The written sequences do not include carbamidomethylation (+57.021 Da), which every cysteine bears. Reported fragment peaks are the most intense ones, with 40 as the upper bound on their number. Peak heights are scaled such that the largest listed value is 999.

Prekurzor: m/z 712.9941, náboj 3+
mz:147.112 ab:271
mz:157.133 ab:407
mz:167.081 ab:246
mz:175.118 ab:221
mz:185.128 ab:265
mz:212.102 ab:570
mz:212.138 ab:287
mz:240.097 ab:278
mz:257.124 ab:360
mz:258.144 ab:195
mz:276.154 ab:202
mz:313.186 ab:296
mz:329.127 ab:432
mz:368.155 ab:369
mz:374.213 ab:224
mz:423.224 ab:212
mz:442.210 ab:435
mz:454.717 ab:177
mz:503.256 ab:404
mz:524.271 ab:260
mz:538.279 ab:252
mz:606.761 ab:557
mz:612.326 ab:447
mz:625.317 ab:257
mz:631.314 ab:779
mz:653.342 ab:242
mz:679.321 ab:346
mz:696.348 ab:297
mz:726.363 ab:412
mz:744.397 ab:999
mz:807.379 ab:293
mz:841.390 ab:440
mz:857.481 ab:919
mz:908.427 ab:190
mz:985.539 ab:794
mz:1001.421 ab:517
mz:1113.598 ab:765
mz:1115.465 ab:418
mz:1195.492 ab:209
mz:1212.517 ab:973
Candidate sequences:
- LPACPR(+0.98)QTPNCDTTTFEK 90%
Formula: C89H141N25O32S2 | Monoisotopic mass: 2135.9616 Da | Precursor mass error: -0.5 ppm | Matched intensity: 47%
Interpreted peaks:
  147.112 y1
  276.154 y2
  423.224 y3
  524.271 y4
  625.317 y5
  726.363 y6
  841.390 y7
  1001.421 y8
  1115.465 y9
  1212.517 y10
  606.761 y10^2
  442.210 b4
  696.348 b6
  258.144 y2-H2O
  1195.492 y10-NH3
  679.321 b6-NH3
  807.379 b7-NH3
  908.427 b8-NH3
  454.717 b8-NH3^2
  212.102 internal PN
  329.127 internal PAC

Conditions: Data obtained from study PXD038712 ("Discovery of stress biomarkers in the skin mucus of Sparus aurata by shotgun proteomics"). Material from Sparus aurata was analysed. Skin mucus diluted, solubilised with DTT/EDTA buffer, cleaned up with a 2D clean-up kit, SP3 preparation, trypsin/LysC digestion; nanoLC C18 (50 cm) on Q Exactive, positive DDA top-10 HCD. Sample conditions: material: skin mucus; treatment: hypoxia. The proteins were cleaved with trypsin. Source instrument: Q Exactive.